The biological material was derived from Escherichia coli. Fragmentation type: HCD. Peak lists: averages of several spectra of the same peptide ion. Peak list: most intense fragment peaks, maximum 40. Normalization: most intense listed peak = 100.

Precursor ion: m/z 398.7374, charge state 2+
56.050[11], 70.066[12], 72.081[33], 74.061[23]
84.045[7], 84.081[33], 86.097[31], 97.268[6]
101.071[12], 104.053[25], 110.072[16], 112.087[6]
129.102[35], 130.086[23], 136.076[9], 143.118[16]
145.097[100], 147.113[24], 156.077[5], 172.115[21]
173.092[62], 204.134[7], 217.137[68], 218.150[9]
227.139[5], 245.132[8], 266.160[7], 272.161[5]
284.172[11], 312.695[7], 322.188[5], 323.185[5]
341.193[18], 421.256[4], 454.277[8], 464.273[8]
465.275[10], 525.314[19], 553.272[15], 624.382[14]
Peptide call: TAVAIHGK
Confidence in the match: secure
Other candidates: nothing close
Molecular formula: C35H61N11O10 | Calculated mass: 795.4603 Da | Cleavages seen: 6 of 7
Peak annotations: 72.081 immonium V, 74.061 a1, 84.081 immonium K-NH3, 86.097 immonium L/I, 110.072 immonium H, 129.102 y1-H2O, 130.086 y1-NH3, 145.097 a2, 147.113 y1, 173.092 b2, 204.134 y2, 272.161 b3, 312.695 y6^2, 322.188 internal AIH, 323.185 y3-H2O, 341.193 y3, 421.256 internal VAIH, 454.277 y4, 525.314 y5, 624.382 y6